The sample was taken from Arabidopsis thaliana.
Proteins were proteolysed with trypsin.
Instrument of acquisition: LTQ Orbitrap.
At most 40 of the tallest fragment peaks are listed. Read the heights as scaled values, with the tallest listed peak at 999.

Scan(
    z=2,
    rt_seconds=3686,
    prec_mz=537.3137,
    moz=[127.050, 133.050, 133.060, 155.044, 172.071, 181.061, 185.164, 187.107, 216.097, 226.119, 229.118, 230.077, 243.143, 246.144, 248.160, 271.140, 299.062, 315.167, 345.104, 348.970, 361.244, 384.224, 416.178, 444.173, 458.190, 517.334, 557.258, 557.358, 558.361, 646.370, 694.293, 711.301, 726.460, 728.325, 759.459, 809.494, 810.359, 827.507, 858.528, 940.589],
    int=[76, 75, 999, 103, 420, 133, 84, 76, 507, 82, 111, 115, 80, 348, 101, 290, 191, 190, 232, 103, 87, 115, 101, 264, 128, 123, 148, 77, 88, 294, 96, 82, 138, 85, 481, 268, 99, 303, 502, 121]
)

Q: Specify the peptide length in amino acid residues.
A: Residue count: 10.

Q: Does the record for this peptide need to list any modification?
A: No, none.

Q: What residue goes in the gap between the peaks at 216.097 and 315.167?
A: Delta = 99.070; match: valine (V) (residue mass 99.068).

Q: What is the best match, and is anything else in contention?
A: SQVLEGVITK (firm)

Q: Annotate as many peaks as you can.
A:
- y2, 248.160
- y3, 361.244
- y5, 517.334
- y6, 646.370
- y7, 759.459
- y8, 858.528
- b2, 216.097
- b3, 315.167

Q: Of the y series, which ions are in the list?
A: y2, y3, y5, y6, y7 and y8.

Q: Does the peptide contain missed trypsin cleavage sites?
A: Zero missed sites.